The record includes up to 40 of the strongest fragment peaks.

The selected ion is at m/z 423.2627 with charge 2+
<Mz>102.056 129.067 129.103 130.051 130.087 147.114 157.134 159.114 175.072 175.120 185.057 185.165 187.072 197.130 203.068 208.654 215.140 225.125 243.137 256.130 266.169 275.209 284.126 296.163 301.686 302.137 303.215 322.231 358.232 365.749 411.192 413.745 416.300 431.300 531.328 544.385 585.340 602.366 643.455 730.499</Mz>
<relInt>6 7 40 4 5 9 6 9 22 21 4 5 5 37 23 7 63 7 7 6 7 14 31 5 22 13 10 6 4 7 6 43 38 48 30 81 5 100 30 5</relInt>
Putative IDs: {"DSVLGVKK": 0.99}
Molecular formula: C37H68N10O12; Theoretical neutral mass: 844.5018 Da; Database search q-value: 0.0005; Protein match: Metallophosphoesterase (DEACI_0365, A0A8S0X6F9); Residues: 203-210; Residues the ladder does not order: G5-V6
Ions assigned: {"129.103": "y1-H2O", "130.087": "y1-NH3", "147.114": "y1", "175.072": "a2", "185.057": "b2-H2O", "203.068": "b2", "275.209": "y2", "284.126": "b3-H2O", "302.137": "b3", "322.231": "y6²⁺", "365.749": "y7²⁺", "431.300": "y4", "544.385": "y5", "643.455": "y6"}

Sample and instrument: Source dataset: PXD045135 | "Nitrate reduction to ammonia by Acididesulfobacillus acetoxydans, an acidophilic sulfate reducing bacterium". The sample material stems from Acididesulfobacillus acetoxydans. Sample conditions: strain: DSM 29876; material: cells; medium: anoxic basal medium with glycerol and yeast extract; time: mid-exponential phase; treatment: sulfate as electron acceptor (20 mM sulfate). Cleaved with trypsin. The instrument in this experiment was Orbitrap Exploris 480; ions were fragmented by HCD.